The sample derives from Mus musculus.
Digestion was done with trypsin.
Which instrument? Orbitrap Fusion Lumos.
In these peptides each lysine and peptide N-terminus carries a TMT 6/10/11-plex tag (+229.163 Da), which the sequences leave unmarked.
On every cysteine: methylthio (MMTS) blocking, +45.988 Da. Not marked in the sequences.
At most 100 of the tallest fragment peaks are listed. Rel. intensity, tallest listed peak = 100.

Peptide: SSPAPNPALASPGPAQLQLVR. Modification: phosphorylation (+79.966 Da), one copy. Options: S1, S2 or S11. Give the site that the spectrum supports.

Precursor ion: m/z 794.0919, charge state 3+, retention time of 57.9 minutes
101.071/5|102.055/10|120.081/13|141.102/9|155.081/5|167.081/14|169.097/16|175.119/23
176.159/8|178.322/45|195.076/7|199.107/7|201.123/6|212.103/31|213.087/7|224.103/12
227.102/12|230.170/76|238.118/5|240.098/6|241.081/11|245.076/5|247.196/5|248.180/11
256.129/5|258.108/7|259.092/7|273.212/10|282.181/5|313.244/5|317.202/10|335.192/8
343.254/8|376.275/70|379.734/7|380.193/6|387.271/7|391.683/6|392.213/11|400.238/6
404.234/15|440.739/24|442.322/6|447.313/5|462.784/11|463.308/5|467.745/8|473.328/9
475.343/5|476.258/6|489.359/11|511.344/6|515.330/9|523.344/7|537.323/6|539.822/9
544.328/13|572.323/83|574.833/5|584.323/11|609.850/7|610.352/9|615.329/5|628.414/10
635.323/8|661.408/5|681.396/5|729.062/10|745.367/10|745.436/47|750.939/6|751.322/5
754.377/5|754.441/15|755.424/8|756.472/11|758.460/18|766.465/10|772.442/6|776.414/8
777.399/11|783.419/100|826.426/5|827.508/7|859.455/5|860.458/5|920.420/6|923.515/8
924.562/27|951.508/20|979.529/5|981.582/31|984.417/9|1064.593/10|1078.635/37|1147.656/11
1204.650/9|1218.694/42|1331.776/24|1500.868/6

A modification at S11 accounts for b4 at 572.323, b6 at 783.419 and b8 at 951.508, whereas one at S2 does not. Ion(s) b4 at 572.323, b6 at 783.419 and b8 at 951.508: match for S11, no match for S1. The peptide is SSPAPNPALAS[Phospho]PGPAQLQLVR, with the modification on S11.

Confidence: 99%
Fragment matches:
y1: 175.119
y3: 387.271
y4: 515.330
y5: 628.414
y6: 756.472
y7: 827.508
y8: 924.562
y8^2+: 462.784
y9: 981.582
y10: 1078.635
y10^2+: 539.822
b1: 317.202
b2: 404.234
b4: 572.323
b6: 783.419
b8: 951.508
b9: 1064.593
y11-H3PO4: 1147.656
y12-H3PO4: 1218.694
y12-H3PO4^2+: 609.850
y13-H3PO4: 1331.776
b11-H3PO4: 1204.650
a4: 544.328
a6: 755.424
a8: 923.515
internal SPA-H2O: 238.118
internal SPA: 256.129
internal PAL: 282.181
internal PAPN: 380.193
imm(Q): 101.071
tag ion: 230.170
y12-H3PO4^2+ isotope: 610.352